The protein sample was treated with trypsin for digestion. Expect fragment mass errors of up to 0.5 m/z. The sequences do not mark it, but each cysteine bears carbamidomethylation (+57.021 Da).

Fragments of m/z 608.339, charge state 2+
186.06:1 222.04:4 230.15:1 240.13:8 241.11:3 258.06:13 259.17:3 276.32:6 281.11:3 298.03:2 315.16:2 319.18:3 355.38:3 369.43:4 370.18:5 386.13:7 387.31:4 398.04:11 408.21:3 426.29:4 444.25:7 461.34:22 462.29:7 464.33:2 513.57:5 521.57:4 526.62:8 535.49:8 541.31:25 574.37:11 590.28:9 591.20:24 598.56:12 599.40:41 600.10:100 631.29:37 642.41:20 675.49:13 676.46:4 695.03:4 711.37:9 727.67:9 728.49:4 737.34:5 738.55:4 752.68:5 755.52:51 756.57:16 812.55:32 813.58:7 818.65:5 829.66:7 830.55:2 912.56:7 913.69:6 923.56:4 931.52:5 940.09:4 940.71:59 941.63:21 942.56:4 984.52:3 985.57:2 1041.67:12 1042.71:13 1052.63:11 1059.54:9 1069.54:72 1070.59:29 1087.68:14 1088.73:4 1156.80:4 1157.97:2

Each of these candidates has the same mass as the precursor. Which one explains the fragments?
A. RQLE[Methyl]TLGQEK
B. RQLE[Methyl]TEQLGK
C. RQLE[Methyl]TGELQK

(A)
b and y ions matched to peaks: 15 for A, 11 for B and 11 for C.

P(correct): 90%
Fragment matches: 1069.54 (b(9)), 940.71 (b(8)), 755.52 (b(6)), 599.40 (parent-H2O 2+), 812.55 (b(7)), 1070.59 (b(9) isotope), 541.31 (b(4)), 461.34 (y(4)), 941.63 (b(8) isotope), 642.41 (b(5)), 756.57 (b(6) isotope), 675.49 (y(6)), 258.06 (y(2)-H2O), 1042.71 (y(9)-NH3), 1041.67 (y(9)-H2O or a(9)), 574.37 (y(5)), 1052.63 (b(9)-NH3), 398.04 (b(3) or b(7)-H2O 2+), 1059.54 (y(9)), 462.29 (y(4) isotope), 912.56 (a(8)), 444.25 (y(4)-NH3), 813.58 (b(7) isotope), 276.32 (y(2)), 931.52 (y(8)), 370.18 (a(3)), 818.65 (y(7)), 923.56 (b(8)-NH3), 676.46 (y(6) isotope)